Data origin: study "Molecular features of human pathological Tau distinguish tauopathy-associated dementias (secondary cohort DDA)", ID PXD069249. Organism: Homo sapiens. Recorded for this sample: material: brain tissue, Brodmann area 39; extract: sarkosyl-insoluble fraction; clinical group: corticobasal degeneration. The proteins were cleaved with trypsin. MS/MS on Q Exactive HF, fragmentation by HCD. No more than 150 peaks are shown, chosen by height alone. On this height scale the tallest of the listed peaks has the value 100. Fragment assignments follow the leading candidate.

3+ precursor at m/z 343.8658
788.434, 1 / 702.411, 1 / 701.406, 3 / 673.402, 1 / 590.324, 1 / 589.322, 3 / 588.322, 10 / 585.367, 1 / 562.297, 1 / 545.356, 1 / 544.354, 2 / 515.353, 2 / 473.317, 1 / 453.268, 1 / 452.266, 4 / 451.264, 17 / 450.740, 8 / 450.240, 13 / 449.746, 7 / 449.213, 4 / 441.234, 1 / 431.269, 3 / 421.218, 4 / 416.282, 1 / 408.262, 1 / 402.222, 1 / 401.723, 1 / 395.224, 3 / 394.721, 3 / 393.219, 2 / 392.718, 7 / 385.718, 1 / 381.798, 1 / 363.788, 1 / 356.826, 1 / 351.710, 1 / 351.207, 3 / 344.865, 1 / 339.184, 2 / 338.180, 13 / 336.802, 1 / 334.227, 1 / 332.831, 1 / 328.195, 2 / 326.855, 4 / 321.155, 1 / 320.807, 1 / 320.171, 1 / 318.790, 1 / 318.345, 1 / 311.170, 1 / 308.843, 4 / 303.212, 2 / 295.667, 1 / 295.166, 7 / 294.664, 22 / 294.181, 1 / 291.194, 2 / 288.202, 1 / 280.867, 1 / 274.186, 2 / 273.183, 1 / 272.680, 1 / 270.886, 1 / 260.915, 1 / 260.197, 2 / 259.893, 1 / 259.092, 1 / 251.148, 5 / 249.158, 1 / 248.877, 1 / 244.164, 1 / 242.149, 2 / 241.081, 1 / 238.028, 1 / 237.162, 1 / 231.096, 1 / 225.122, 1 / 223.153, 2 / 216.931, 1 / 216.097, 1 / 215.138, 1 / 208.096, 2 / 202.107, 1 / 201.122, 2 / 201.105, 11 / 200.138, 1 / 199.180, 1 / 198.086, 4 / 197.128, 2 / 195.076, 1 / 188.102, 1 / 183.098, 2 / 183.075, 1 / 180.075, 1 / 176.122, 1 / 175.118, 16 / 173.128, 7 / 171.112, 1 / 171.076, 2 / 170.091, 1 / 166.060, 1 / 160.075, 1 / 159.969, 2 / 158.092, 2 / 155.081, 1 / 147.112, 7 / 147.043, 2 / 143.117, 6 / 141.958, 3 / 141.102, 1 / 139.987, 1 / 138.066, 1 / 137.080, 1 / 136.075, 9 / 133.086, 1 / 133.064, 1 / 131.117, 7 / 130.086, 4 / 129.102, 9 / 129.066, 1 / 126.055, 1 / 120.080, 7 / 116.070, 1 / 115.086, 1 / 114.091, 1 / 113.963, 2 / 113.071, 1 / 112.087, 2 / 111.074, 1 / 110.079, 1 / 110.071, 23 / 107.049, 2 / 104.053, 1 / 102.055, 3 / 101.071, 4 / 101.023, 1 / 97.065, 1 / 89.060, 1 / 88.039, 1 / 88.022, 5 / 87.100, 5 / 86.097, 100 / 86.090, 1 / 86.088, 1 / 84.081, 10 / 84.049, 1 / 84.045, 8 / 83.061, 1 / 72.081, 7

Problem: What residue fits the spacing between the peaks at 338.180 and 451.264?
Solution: gap=113.084; residue=leucine or isoleucine (L/I); residue mass=113.084

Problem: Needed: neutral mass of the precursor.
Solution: 1028.576 Da; that is (m/z − 1.00728) times 3.

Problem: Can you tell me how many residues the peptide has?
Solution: Residue count: 8.

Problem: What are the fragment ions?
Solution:
- 175.12: y1 +R
- 338.18: y2 +Y
- 451.26: y3 +L
- 588.32: y4 +H
- 294.66: y4^2+
- 701.41: y5 +L
- 351.21: y5^2+
- 788.43: y6 +S
- 394.72: y6^2+
- 242.15: b2 +LQ
- 158.09: y1-NH3
- 320.17: y2-H2O
- 321.16: y2-NH3
- 385.72: y6-H2O^2+
- 449.75: y7-H2O^2+
- 450.24: y7-NH3^2+
- 225.12: b2-NH3
- 311.17: b3-H2O
- 562.30: b5-NH3
- 173.13: internal SL-CO
- 188.10: internal QS-CO
- 198.09: internal QS-H2O
- 201.12: internal SL
- 216.10: internal QS
- 223.15: internal LH-CO
- 251.15: internal LH
- 84.05: imm(Q-NH3)
- 86.10: imm(L/I)
- 101.07: imm(Q)
- 110.07: imm(H)
- 112.09: imm(R-NH3)
- 136.08: imm(Y)
- 87.10: imm(L/I) 13C
- 111.07: imm(H) 13C
- 137.08: imm(Y) 13C
- 176.12: y1 13C
- 295.17: y4^2+ 13C
- 295.67: y4^2+ 13C2
- 339.18: y2 13C
- 351.71: y5^2+ 13C
- 395.22: y6^2+ 13C
- 450.74: y7-NH3^2+ 13C
- 452.27: y3 13C
- 453.27: y3 13C2
- 589.32: y4 13C
- 590.32: y4 13C2
- 702.41: y5 13C

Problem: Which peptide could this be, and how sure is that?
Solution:
1. LQSLHLYR: 0.99

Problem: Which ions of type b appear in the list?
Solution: b2.

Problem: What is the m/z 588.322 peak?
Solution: m/z 588.322 represents y4, namely the last 4 residues (HLYR), charge 1+.

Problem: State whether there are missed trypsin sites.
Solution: Count: 0.

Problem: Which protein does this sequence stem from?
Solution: Reticulon-4 receptor-like 2 (RTN4RL2, Q86UN3), residues 133 to 140.